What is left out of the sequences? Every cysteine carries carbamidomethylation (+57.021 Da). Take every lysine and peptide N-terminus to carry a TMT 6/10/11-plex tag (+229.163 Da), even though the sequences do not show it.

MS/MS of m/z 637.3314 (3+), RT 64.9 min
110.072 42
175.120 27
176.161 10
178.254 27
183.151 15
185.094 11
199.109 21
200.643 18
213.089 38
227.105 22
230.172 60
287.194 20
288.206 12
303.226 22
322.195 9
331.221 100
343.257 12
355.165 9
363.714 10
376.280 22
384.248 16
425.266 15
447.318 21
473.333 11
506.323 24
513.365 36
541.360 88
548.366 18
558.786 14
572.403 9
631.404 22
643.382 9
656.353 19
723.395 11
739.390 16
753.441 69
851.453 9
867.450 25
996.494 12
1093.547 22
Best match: TPIPDPEQM(+31.99)SQHIR (0.40)
Interpreted peaks: y(1) at 175.120, y(2) at 288.206, y(3) at 425.266, b(1) at 331.221, b(3) at 541.360, b(5) at 753.441, a(1) at 303.226, a(3) at 513.365, int PD-CO at 185.094, int PE-CO at 199.109, int PD at 213.089, int PE at 227.105, int PEQ at 355.165, H immonium at 110.072, whole tag at 230.172

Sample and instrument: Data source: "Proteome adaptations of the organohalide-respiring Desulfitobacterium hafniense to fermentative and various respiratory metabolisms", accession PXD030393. The biological material was derived from Desulfitobacterium hafniense DCB-2. Conditions of this sample: strain: DCB-2; material: cells; extract: OFF-Gel peptide fraction; fraction: 05. Proteolytic enzyme: trypsin. Mass spectrometer: Orbitrap Fusion Lumos. Fragmentation method: HCD.